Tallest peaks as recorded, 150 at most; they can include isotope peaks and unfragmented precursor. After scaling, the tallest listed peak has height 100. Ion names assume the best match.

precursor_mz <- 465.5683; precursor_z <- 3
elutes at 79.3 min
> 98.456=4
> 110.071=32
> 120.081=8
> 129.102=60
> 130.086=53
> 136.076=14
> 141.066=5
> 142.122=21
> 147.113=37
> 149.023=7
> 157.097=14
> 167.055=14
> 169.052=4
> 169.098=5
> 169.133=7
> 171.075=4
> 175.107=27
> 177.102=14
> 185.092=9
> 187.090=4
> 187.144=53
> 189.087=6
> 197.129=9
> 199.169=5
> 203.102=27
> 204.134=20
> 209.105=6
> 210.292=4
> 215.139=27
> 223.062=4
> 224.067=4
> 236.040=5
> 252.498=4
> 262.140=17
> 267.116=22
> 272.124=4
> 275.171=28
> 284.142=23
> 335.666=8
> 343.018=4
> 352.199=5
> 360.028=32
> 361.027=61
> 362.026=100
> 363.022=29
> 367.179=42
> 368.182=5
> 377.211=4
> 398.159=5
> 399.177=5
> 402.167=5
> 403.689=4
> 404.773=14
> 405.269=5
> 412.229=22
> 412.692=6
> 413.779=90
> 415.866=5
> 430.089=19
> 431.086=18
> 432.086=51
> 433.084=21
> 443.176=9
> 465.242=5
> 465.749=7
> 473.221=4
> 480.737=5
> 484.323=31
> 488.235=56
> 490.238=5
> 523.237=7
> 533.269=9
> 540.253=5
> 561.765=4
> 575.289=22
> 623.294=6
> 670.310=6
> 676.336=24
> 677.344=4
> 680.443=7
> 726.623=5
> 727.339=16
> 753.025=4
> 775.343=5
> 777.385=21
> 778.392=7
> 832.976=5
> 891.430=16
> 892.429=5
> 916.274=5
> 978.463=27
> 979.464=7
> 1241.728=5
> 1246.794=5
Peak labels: 147.113: y1 +K, 412.229: y3 +H[Carbamidomethyl]A, 575.289: y4 +Y, 676.336: y5 +T, 777.385: y6 +T, 891.430: y7 +N, 978.463: y8 +S, 540.253: y9 2+ +T, 215.139: b2 +IT, 129.102: y1-H2O, 130.086: y1-NH3, 480.737: y8-H2O 2+, 197.129: b2-H2O, 187.144: a2, 110.071: immonium H, 136.076: immonium Y, 677.344: y5 isotope, 778.392: y6 isotope, 892.429: y7 isotope, 979.464: y8 isotope
Suggested sequence: ITTTSNTTYH[Carbamidomethyl]AK, low, 45%

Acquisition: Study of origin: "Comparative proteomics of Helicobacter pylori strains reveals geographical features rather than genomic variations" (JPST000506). The proteins underwent trypsin digestion.